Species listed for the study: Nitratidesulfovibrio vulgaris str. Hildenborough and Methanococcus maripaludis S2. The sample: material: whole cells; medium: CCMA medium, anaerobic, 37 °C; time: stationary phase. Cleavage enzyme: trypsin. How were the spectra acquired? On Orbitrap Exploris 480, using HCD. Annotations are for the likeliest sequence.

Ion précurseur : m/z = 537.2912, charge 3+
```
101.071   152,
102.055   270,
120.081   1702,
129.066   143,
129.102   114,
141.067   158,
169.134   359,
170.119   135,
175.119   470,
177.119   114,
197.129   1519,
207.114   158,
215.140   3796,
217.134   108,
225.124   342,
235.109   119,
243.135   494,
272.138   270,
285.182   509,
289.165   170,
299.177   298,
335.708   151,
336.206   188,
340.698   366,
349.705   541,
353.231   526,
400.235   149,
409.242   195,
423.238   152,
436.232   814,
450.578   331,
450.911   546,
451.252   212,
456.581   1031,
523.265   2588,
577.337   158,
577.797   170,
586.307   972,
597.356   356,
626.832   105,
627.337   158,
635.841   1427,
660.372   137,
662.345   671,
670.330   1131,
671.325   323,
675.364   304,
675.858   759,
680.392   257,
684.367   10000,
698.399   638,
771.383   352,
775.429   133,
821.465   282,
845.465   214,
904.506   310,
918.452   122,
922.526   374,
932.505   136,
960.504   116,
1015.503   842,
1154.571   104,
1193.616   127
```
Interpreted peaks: 684.367 is y11^2+; 215.140 is a2; 523.265 is y4; 120.081 is immonium F; 197.129 is internal PV; 635.841 is y10^2+; 670.330 is y5; 456.581 is y11^3+; 586.307 is y9^2+; 1015.503 is y8; 436.232 is y3; 675.858 is y11-NH3^2+; 698.399 is internal PVRPFT; 353.231 is internal PVR; 243.135 is b2; 175.119 is y1; 922.526 is b8-H2O; 169.134 is internal PV-CO; 597.356 is internal PVRPF; 771.383 is y6; 225.124 is b2-H2O; 675.364 is y11-H2O^2+; 821.465 is b7-H2O; 272.138 is y2-NH3; 102.055 is a1; 289.165 is y2; 577.797 is y9-NH3^2+; 207.114 is internal FS-CO; 627.337 is y10-H2O^2+ 13C; 918.452 is y7; 235.109 is internal FS; 626.832 is y10-H2O^2+; 1154.571 is y9-NH3
Call: ELPVRPFTFSFNR
Confidence: 0.99
Runners-up: none
Error: +6.5 ppm | Bonds covered: 11 of 12 | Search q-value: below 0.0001 | From protein: Oxidoreductase, FAD/iron-sulfur cluster-binding domain protein (DVU_3071, Q726N5) | Location: 690-702 | Observed mass: 1608.852 Da | Residues the ladder does not order: E1-L2